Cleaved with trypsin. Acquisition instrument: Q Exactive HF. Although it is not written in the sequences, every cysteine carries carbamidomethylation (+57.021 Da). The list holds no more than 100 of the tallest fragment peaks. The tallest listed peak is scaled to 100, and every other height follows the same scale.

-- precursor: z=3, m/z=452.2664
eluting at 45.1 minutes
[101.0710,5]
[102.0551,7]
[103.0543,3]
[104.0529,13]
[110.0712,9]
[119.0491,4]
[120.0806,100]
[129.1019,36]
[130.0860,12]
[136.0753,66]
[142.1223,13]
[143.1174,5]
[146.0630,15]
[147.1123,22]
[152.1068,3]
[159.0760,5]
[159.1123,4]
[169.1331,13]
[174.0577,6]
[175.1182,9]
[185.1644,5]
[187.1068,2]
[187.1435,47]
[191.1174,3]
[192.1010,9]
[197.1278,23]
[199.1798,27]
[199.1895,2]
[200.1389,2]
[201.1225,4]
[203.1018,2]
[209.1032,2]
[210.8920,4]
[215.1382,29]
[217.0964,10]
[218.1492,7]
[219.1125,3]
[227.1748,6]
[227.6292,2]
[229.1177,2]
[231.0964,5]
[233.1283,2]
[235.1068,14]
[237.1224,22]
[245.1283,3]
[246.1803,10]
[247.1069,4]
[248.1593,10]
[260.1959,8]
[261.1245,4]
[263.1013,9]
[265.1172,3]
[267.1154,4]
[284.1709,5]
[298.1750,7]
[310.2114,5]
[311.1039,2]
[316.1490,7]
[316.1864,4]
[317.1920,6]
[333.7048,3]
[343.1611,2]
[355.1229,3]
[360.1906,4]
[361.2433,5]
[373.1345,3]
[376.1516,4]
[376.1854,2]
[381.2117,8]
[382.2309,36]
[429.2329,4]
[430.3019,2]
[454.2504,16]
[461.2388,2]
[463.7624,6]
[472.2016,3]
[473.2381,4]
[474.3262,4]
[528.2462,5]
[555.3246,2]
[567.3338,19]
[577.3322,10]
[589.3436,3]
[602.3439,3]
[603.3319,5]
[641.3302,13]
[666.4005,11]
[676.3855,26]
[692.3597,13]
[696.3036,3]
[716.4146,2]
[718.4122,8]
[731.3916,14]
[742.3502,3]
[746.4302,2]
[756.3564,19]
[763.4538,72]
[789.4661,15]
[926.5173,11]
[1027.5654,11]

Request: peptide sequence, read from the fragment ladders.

The neutral mass of the precursor (m/z 452.2664, 3+) is 1353.777 Da.

y series, reading in from the C-terminus, initial value water plus a proton (19.018):
y1 175.1182: +156.1004 = R
y3 317.1920: +142.0738 = maybe A + A
y4 454.2504: +137.0584 = H
y5 567.3338: +113.0834 = L/I
y6 666.4005: +99.0667 = V
y7 763.4538: +97.0533 = P
y8 926.5173: +163.0635 = Y
y9 1027.5654: +101.0481 = T
What is left from the last y ion to MH+: 327.22 = a gap (residues unknown)

Together the steps give [gap 327.22]TYPVLH[gap 142.0738]R, with each open stretch written as its mass. Each L may be isoleucine.

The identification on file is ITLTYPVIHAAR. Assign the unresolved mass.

327.22 = ITL (calculated 327.216)
142.0738 = AA (calculated 142.074)
Its calculated mass is 1353.777 Da, and the precursor gives 1353.777.

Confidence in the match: 99%
Identified fragments:
y1: 175.1182
y3: 317.1920
y4: 454.2504
y4 2+: 227.6292
y5: 567.3338
y5 2+: 284.1709
y6: 666.4005
y6 2+: 333.7048
y7: 763.4538
y7 2+: 382.2309
y8: 926.5173
y8 2+: 463.7624
y9: 1027.5654
b2: 215.1382
b10 2+: 555.3246
y4-NH3 2+: 219.1125
y7-NH3: 746.4302
b2-H2O: 197.1278
b3-H2O: 310.2114
a2: 187.1435
internal-TLT-H2O: 298.1750
internal-TLT: 316.1864
internal-YPV: 360.1906
internal-TYPV: 461.2388
internal-PVIHAA: 589.3436
imm(H): 110.0712
imm(Y): 136.0753